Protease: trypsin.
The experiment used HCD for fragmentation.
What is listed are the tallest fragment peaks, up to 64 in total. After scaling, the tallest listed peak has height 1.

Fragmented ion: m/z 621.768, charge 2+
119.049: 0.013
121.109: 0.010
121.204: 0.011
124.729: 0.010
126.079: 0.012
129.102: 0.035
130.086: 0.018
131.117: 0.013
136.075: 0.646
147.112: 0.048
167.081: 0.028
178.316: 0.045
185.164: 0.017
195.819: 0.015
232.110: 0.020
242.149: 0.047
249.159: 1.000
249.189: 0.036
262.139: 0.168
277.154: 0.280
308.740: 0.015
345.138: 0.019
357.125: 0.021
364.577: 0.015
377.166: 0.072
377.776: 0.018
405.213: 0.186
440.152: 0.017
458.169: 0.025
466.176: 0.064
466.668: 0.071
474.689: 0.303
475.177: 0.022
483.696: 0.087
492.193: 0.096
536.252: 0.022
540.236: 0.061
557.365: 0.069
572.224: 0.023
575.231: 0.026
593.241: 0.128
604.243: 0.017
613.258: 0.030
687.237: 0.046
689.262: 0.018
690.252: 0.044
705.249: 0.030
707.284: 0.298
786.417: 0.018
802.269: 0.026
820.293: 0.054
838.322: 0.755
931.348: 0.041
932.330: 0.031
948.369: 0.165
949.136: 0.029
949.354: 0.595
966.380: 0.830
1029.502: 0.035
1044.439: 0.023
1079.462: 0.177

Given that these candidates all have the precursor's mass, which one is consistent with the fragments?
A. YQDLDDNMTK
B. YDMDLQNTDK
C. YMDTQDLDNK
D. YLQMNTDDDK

Answer: D, YLQMNTDDDK.

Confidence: secure
Assignments:
- y1-H2O, 129.102
- y1-NH3, 130.086
- imm. Y, 136.075
- y1, 147.112
- int LQ, 242.149
- a2, 249.159
- y2, 262.139
- b2, 277.154
- y6-H2O 2+, 345.138
- y3, 377.166
- b3, 405.213
- y8-H2O 2+, 474.689
- y8-NH3 2+, 475.177
- y8 2+, 483.696
- y4, 492.193
- b4, 536.252
- y9 2+, 540.236
- y5-H2O, 575.231
- y5, 593.241
- parent-NH3 2+, 613.258
- y6-NH3, 690.252
- y6, 707.284
- y7, 838.322
- y8-H2O, 948.369
- y8-NH3, 949.354
- y8, 966.380
- y9, 1079.462